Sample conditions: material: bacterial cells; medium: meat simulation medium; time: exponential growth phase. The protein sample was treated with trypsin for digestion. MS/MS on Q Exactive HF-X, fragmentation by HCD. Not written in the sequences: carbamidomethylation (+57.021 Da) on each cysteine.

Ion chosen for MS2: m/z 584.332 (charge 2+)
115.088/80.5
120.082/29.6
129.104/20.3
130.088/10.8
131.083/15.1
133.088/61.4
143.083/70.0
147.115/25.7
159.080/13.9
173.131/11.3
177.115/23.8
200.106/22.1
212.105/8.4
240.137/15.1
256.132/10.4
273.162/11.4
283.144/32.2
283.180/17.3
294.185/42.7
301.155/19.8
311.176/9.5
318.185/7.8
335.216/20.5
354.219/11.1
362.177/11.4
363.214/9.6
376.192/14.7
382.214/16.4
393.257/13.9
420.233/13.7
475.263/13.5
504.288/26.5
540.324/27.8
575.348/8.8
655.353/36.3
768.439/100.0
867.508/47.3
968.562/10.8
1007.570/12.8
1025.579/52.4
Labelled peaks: 147.115 = y1 | 294.185 = y2 | 393.257 = y3 | 540.324 = y4 | 655.353 = y5 | 768.439 = y6 | 867.508 = y7 | 968.562 = y8 | 1025.579 = y9 | 143.083 = b2 | 200.106 = b3 | 301.155 = b4 | 129.104 = y1-H2O | 130.088 = y1-NH3 | 1007.570 = y9-H2O | 504.288 = y9-H2O(2+) | 283.144 = b4-H2O | 382.214 = b5-H2O | 115.088 = a2 | 131.083 = int GT-CO | 159.080 = int GT | 362.177 = int DFV | 376.192 = int LDF | 475.263 = int VLDF | 120.082 = immonium F
Assignment: AAGTVLDFVFK
Confidence: 0.99
Modified residues: none | Calculated monoisotopic mass: 1166.6336 Da | Bonds covered: 9 of 10